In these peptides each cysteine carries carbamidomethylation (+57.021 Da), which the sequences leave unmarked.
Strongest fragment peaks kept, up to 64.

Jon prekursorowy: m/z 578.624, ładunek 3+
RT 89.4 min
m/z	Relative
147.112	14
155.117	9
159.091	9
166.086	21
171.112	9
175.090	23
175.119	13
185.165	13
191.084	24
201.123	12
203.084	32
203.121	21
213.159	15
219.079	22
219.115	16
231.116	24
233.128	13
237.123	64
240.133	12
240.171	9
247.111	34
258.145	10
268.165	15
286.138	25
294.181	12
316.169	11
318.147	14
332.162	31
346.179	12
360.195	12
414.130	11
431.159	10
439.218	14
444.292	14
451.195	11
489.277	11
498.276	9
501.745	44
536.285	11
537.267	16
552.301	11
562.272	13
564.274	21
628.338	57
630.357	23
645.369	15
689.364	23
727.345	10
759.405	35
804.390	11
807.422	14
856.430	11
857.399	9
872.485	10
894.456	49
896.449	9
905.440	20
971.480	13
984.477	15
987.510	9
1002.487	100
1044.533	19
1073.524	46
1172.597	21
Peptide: M(+15.99)AIVMVAPTDHLYEK
Confidence: 60%
Alternatives: MAIVM(+15.99)VAPTDHLYEK (prob. 40%)
Organism: Bdellovibrio bacteriovorus; Observed mass: 1732.850 Da
Annotated peaks, assuming the first:
y1	147.11
a2	191.08
b2	219.08
y2-H2O	258.15
b3-CH4SO	268.17
b3	332.16
y3	439.22
PTDH internal	451.20
b5-CH4SO	498.28
y8++	501.75
y9++	537.27
y4	552.30
b5	562.27
PTDHL internal	564.27
y5	689.36
PTDHLY internal	727.35
y6	804.39
y7	905.44
y8-H2O	984.48
y8	1002.49
y9	1073.52
y10	1172.60

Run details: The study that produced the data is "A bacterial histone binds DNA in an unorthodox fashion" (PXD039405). The sample: organism: Bdellovibrio bacteriovorus; material: cells; extract: whole cell extract; method: Q Exactive, HCD, 120 min gradient. Digestion of the proteins employed trypsin. Fragmentation = HCD.